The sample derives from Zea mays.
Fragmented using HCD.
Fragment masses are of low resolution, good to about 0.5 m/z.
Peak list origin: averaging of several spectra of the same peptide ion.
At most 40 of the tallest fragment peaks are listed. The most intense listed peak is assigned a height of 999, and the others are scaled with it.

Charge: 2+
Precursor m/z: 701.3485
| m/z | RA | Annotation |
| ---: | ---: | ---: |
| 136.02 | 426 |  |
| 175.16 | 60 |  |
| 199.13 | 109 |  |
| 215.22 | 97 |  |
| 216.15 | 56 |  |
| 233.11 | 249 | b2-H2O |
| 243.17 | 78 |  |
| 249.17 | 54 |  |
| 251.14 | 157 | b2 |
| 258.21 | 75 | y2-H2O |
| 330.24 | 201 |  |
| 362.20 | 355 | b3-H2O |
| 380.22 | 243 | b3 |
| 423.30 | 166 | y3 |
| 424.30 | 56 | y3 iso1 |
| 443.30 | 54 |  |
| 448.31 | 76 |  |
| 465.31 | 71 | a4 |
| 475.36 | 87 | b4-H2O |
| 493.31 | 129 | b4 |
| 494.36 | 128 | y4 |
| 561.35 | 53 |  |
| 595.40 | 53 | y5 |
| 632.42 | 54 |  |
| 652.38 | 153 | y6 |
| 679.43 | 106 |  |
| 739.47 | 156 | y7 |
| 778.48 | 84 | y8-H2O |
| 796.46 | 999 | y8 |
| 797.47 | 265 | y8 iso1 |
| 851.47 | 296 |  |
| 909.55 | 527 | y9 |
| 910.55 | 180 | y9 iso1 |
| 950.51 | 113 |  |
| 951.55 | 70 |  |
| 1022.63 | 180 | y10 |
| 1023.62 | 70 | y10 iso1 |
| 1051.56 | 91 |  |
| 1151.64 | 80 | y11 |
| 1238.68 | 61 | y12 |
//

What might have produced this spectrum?
1. YSELLGSGTAFEK [99%]

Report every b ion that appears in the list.
b2, b3 and b4.